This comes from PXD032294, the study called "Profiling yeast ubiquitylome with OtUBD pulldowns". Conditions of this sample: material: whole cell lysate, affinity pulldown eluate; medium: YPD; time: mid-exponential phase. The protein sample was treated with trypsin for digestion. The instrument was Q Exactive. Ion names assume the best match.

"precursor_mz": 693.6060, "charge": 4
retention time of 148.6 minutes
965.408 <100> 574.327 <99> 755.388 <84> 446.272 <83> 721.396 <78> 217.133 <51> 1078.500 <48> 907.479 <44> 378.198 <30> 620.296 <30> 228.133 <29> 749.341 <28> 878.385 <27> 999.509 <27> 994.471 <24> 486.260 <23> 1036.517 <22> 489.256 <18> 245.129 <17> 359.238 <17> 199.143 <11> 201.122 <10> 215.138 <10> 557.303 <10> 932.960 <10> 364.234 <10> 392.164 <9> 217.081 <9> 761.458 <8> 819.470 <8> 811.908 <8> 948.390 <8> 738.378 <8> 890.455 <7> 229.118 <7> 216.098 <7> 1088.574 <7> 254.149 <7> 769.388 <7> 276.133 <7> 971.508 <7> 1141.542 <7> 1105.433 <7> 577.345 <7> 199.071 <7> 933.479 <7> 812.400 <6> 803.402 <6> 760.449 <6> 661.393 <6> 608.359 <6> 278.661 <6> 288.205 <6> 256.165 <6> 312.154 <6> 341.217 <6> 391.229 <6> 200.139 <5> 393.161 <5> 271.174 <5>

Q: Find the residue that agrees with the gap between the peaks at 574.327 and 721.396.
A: They sit 147.069 apart, and that matches phenylalanine (F) (residue mass 147.068).

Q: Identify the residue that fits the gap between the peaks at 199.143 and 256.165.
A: The spacing of 57.022 matches glycine (G), whose residue mass is 57.021.

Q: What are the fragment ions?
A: {"288.205": "y2+ +LR", "359.238": "y3+ +A", "446.272": "y4+ +S", "574.327": "y5+ +Q", "721.396": "y6+ +F", "907.479": "y7+ +W", "1036.517": "y8+ +E", "199.143": "b2+ +VV", "256.165": "b3+ +G", "577.345": "b6+ +IAH", "819.470": "b8+ +LE", "811.908": "b15++", "932.960": "b17++ +IE", "271.174": "y2-NH3+", "557.303": "y5-NH3+", "278.661": "y5-H2O++", "890.455": "y7-NH3+", "803.402": "b15-NH3++", "341.217": "internal VGIA"}

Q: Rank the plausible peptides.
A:
* VVGIAHLEKQEESDSIEWFQSALR [0.99]

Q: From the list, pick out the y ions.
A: y2, y3, y4, y5, y6, y7 and y8.

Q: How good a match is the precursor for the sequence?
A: Taking 693.6054 as the calculated m/z, the error equals +0.8 ppm.

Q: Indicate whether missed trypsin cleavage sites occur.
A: Uncut after K9; total 1.

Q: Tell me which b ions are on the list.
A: b2, b3, b6, b8, b15 and b17.